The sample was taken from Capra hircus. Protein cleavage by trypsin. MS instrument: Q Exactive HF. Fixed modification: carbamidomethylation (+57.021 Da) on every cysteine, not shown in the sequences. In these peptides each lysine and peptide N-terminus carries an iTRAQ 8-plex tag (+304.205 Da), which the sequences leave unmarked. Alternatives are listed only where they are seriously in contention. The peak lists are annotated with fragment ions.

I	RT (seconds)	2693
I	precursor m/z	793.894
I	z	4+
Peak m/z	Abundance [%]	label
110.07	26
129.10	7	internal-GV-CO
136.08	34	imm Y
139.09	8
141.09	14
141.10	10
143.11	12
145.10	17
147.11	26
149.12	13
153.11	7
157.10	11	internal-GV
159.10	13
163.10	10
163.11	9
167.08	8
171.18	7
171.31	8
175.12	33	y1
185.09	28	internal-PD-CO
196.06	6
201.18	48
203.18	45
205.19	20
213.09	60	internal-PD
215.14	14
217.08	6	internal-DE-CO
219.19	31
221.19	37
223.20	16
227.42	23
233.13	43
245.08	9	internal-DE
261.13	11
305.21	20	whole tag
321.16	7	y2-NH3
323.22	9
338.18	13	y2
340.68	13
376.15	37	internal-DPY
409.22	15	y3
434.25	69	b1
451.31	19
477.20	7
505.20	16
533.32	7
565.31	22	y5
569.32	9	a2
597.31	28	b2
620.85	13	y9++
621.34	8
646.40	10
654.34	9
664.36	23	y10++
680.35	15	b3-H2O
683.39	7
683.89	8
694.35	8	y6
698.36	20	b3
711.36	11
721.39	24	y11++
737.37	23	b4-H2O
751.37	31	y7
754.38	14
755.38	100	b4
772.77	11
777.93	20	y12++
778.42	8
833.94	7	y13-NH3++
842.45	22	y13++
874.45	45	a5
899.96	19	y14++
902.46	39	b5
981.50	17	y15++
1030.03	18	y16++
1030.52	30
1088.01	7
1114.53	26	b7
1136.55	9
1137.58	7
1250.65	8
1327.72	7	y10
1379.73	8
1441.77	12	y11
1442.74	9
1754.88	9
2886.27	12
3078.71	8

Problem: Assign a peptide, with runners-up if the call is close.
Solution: EYTGFPDPYDELNSGKGEGVAYR
Confidence in the match: confident
Competing matches: none close

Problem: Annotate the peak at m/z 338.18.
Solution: Identity of m/z 338.18: y2 - the last 2 residues (YR), charge 1+.